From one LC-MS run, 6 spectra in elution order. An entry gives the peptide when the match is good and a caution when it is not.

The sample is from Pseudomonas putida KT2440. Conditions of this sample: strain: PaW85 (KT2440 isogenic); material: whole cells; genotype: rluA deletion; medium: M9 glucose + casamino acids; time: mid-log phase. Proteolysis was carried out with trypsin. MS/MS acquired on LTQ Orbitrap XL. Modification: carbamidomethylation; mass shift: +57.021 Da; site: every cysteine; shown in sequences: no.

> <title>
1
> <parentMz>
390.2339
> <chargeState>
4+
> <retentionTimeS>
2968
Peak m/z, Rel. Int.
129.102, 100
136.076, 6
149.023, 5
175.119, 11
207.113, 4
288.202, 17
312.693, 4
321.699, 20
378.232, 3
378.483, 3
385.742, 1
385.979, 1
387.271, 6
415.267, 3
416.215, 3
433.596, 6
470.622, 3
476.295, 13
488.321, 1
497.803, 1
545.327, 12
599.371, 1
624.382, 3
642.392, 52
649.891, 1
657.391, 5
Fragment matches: 175.119 y1 +R, 288.202 y2 +L, 387.271 y3 +V, 488.321 y4 +T, 642.392 y6 +PG, 321.699 y6++, 599.371 y11++, 649.891 y12++ +T, 433.596 y12+++, 476.295 y13+++ +K, 624.382 y6-H2O, 312.693 y6-H2O++, 497.803 y9-H2O++, 385.979 parent-NH3++++, 415.267 internal-KTGK, 416.215 internal-TGKE
Ranked matches:
- MKTGKELKPGTVLR, less likely, 35%
- MKTGKELKPGTVIR, less likely, 30%
- MKTGKEIKPGTVLR, less likely, 30%
I/L variants: identical fragment masses.

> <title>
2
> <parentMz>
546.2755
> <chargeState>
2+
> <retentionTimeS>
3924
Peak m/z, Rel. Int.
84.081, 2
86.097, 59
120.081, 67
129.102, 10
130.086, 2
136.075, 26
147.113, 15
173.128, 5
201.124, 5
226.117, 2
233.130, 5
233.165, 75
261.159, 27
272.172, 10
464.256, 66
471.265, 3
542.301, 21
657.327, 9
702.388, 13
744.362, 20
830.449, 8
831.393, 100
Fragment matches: 272.172 y2 +PR, 471.265 y4 +AQ, 542.301 y5 +A, 657.327 y6 +D, 744.362 y7 +S, 831.393 y8 +S, 261.159 b2 +LF, 233.165 a2, 226.117 internal-QP, 86.097 imm(L/I), 120.081 imm(F)
Ranked matches:
- LFSSDAAQPR, almost certain, 99%

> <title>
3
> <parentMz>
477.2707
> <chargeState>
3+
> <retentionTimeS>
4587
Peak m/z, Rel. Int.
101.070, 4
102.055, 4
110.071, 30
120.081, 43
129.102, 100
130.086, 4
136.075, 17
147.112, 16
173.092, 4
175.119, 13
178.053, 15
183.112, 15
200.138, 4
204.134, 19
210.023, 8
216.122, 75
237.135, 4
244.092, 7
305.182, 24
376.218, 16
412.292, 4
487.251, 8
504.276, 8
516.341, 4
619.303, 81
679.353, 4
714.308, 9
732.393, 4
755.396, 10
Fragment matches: 147.112 y1 +K, 204.134 y2 +G, 305.182 y3 +T, 376.218 y4 +A, 504.276 y5 +Q, 619.303 y6 +D, 732.393 y7 +L, 200.138 b2 +AK, 412.292 b4 +VL, 129.102 y1-H2O, 130.086 y1-NH3, 487.251 y5-NH3, 183.112 b2-NH3, 101.070 imm(Q)
Ranked matches:
- AKVLANTLDQATGK, almost certain, 99%

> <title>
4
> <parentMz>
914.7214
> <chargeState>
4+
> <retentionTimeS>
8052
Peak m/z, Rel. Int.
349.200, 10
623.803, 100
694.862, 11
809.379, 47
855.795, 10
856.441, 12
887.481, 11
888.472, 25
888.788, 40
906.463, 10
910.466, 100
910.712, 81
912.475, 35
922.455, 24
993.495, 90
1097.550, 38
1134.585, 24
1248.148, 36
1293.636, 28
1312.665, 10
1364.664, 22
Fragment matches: 809.379 y7, 922.455 y8 +I, 993.495 y9 +A, 1293.636 y12 +SNV, 1364.664 y13 +A, 856.441 y16++ +PLH, 1134.585 y21++, 1248.148 y24++ +GGI, 694.862 b14++, 888.472 b26+++, 349.200 b3-H2O, 910.466 parent-NH3++++, 910.712 parent-NH3++++ isotope
Ranked matches:
- HTKPNPMAGVQGGIVEKEAPLHASNVAIFNGETNK, about even, 60%

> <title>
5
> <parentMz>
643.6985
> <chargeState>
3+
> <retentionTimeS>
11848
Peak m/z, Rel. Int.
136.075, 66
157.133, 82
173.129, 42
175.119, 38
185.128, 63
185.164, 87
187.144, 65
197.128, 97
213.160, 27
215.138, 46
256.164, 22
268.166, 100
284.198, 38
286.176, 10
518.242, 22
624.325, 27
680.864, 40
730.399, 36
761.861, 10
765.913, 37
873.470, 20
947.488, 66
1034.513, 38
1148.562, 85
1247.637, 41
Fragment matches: 947.488 y8, 1034.513 y9 +S, 1148.562 y10 +N, 1247.637 y11 +V, 624.325 y11++, 680.864 y12++ +L, 730.399 y13++ +V, 765.913 y14++ +A, 215.138 b2 +LT, 286.176 b3 +A, 197.128 b2-H2O, 268.166 b3-H2O, 187.144 a2, 157.133 internal-AL-CO, 185.128 internal-AL, 185.164 internal-VL-CO, 213.160 internal-VL, 256.164 internal-ALA, 284.198 internal-LAV
Ranked matches:
- LTALAVLVNSPFEAERAK, almost certain, 99%

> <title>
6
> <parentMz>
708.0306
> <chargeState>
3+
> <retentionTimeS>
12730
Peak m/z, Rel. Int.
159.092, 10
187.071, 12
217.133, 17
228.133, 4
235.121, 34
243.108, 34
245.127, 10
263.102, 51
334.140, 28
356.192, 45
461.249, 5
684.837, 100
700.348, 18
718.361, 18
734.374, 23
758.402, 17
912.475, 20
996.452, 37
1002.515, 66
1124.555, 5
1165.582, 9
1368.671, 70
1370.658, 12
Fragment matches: 461.249 y3 +WQK, 718.361 y5 +WA, 996.452 y7 +YD, 1124.555 y8 +K, 1368.671 y10 +PF, 684.837 y10++, 734.374 y11++ +V, 187.071 b2 +AD, 217.133 internal-PF-CO, 228.133 internal-LN, 243.108 internal-NQ, 245.127 internal-PF, 356.192 internal-LNQ, 159.092 imm(W)
Ranked matches:
- ADLNQLVPFKYDWAWQK, highly likely, 90%